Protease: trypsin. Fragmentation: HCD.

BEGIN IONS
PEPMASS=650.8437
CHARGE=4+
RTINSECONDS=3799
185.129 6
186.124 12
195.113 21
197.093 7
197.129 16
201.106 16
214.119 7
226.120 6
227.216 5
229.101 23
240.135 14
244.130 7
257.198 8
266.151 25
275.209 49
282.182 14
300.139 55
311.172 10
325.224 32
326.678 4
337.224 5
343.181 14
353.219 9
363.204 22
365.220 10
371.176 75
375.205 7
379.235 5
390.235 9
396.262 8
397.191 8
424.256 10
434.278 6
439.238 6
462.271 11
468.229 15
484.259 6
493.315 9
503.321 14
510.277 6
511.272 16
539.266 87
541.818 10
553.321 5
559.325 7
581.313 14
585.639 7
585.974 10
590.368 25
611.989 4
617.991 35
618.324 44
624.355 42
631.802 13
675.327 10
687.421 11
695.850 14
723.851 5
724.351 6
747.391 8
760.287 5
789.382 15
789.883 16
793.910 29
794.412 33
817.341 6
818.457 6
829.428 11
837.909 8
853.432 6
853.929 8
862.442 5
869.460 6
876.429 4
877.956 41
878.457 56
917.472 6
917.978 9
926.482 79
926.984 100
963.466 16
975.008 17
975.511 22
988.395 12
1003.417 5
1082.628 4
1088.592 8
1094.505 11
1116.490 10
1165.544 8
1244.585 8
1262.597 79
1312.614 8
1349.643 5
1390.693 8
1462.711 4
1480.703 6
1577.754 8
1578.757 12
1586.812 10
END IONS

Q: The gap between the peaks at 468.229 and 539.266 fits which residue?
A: The gap is 71.037, which matches alanine (A), residue mass 71.037.

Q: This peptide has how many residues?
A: Residue count: 25.

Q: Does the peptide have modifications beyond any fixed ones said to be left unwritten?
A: No.

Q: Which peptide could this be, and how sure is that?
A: PMAAPALPPPAPVKPAMSEEDLDKK [0.99]

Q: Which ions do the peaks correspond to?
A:
185.129: internal AL
195.113: internal PP
197.129: internal PV
201.106: a2
229.101: b2
240.135: internal AAP
244.130: internal DK
257.198: y2-H2O
266.151: internal PPA
275.209: y2
282.182: internal PAL
300.139: b3
311.172: internal AAPA
325.224: internal PVK
343.181: a4
353.219: internal APAL
363.204: internal PPPA
365.220: internal PAPV
371.176: b4
379.235: internal PALP
390.235: y3
396.262: internal APVK
462.271: internal PPAPV
468.229: b5
493.315: internal PAPVK
503.321: y4
511.272: a6
539.266: b6
559.325: internal PPPAPV
585.639: y16+++
585.974: y16+++ isotope
590.368: internal PPAPVK
617.991: y17+++
618.324: y17+++ isotope
624.355: internal PVKPAM
631.802: y11++
695.850: y12++
747.391: y6
793.910: y14++
794.412: y14++ isotope
829.428: y15++
876.429: y7
877.956: y16++
878.457: y16++ isotope
917.472: y17-H2O++
917.978: y17-H2O++ isotope
926.482: y17++
926.984: y17++ isotope
963.466: y8
975.008: y18++
975.511: y18++ isotope
1094.505: y9
1165.544: y10
1244.585: y11-H2O
1262.597: y11
1390.693: y12
1586.812: y14